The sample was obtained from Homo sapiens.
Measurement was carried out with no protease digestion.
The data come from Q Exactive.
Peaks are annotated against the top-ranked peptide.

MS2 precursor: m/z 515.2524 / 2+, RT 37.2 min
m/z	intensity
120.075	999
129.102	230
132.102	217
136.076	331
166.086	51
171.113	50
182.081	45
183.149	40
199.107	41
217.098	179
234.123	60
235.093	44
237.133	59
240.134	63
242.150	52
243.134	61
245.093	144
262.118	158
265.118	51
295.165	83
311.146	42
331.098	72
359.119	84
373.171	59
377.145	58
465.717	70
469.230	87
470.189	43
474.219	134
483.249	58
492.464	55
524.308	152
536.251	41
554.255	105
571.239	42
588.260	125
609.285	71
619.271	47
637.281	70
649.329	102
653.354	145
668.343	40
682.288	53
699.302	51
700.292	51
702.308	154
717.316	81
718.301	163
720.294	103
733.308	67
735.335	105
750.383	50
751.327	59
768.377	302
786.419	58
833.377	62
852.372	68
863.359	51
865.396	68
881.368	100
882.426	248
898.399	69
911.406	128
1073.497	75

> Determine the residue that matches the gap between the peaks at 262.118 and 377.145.
The spacing comes out at 115.027. That corresponds to aspartate (D), residue mass 115.027.

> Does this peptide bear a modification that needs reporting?
No reportable modification.

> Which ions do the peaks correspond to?
* 132.102 = y1
* 295.165 = y2
* 524.308 = y4
* 653.354 = y5
* 768.377 = y6
* 882.426 = y7
* 262.118 = b2
* 377.145 = b3
* 735.335 = b6
* 898.399 = b7
* 865.396 = y7-NH3
* 245.093 = b2-NH3
* 717.316 = b6-H2O
* 718.301 = b6-NH3
* 881.368 = b7-NH3
* 234.123 = a2
* 359.119 = internal NDE
* 373.171 = internal DEK
* 474.219 = internal DEKT
* 136.076 = Imm-Y

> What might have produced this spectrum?
FNDEKTYL (99%)

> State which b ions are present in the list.
b2, b3, b6 and b7.

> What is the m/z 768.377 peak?
m/z 768.377 is identified as y6, representing the last 6 residues (DEKTYL), charge 1+.

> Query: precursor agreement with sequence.
Calculated m/z 515.2480 implies an error of +8.5 ppm.

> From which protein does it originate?
Calcium-binding protein 39 (CAB39, Q9Y376), residues 319 to 326.